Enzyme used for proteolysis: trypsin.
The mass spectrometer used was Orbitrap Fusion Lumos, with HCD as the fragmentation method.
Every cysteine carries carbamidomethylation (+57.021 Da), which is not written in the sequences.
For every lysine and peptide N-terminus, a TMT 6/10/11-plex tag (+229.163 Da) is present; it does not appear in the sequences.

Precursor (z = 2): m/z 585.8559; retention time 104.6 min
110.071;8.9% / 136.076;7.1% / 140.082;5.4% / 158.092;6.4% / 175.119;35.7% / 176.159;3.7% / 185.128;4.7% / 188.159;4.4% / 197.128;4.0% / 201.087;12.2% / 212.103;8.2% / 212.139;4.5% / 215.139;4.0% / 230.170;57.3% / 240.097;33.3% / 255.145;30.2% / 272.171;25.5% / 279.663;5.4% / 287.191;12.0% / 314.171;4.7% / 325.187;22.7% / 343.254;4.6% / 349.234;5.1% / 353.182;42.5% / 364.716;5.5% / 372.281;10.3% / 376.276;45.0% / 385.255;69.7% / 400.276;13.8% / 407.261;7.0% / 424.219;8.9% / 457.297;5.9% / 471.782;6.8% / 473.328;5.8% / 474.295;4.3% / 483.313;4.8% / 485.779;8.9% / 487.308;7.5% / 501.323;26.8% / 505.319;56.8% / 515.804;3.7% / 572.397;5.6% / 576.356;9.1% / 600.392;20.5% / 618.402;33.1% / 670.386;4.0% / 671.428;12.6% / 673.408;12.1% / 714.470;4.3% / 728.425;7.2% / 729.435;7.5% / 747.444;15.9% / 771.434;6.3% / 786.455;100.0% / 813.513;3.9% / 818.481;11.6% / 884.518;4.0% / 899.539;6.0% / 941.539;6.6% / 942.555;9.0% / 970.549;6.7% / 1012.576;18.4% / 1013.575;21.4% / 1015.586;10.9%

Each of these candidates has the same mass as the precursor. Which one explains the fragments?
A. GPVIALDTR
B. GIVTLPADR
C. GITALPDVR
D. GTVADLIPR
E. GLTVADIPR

The answer is E, GLTVADIPR. Matched fragment ions of the b and y series: 4 for A, 6 for B, 7 for C, 8 for D and 13 for E.

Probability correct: 99%
Peak identities:
158.09: y1-NH3
175.12: y1
197.13: int(LT-H2O)
215.14: int(LT)
230.17: cleaved tag
255.15: y2-NH3
272.17: y2
287.19: b1
372.28: a2
385.26: y3
400.28: b2
473.33: a3
483.31: b3-H2O
501.32: b3
572.40: a4
600.39: b4
670.39: y6
671.43: b5
771.43: y7
786.46: b6
884.52: y8
899.54: b7